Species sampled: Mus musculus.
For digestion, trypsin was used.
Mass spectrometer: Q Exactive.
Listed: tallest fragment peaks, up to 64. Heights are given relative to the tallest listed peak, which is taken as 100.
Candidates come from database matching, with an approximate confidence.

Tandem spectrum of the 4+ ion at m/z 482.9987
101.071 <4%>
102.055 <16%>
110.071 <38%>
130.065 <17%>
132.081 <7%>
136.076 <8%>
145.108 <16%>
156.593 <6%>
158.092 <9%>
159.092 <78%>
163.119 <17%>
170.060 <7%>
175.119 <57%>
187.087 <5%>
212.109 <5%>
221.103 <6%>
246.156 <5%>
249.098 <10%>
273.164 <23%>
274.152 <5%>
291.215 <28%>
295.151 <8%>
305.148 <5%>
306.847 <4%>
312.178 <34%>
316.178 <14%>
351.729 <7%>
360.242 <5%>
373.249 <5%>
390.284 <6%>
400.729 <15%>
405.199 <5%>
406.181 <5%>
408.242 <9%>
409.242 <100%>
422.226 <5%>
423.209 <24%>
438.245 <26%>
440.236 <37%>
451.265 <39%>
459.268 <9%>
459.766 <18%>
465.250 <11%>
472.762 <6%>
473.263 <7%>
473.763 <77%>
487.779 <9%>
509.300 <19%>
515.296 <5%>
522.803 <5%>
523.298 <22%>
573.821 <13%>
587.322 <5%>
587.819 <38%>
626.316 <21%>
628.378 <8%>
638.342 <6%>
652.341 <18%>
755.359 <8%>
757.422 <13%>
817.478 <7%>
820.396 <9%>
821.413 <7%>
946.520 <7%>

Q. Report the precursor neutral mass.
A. The value is 1927.966 Da, the product of (m/z − 1.00728) and 4.

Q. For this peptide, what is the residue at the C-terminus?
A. R, arginine.

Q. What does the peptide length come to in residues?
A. Peptide length = 12 residues.

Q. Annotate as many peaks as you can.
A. y1 at 175.12 | y2 at 312.18 | y2++ at 156.59 | y3 at 440.24 | y4 at 626.32 | y5 at 755.36 | b3++ at 351.73 | b4 at 817.48 | b4++ at 409.24 | b4+++ at 273.16 | b5 at 946.52 | b5++ at 473.76 | b5+++ at 316.18 | b6++ at 523.30 | b7++ at 587.82 | b8++ at 652.34 | y1-NH3 at 158.09 | y2-NH3 at 295.15 | y3-H2O at 422.23 | y3-NH3 at 423.21 | y3-NH3++ at 212.11 | y4-NH3++ at 305.15 | b4-NH3++ at 400.73 | b5-NH3++ at 465.25 | Imm-Q at 101.07 | Imm-E at 102.06 | Imm-H at 110.07 | Imm-W at 159.09 | intact tag at 145.11

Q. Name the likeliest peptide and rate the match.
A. [+144.1021]-RK[+144.1021]EDEVEEWQHR
Probability correct: 0.99

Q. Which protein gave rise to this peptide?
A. Ezrin (Ezr, P26040), residues 437 to 448.

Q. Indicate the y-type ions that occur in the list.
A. y1, y2, y3, y4 and y5.

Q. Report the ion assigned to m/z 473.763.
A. At m/z 473.763: b5++, corresponding to the first 5 residues (RKEDE), charge 2+.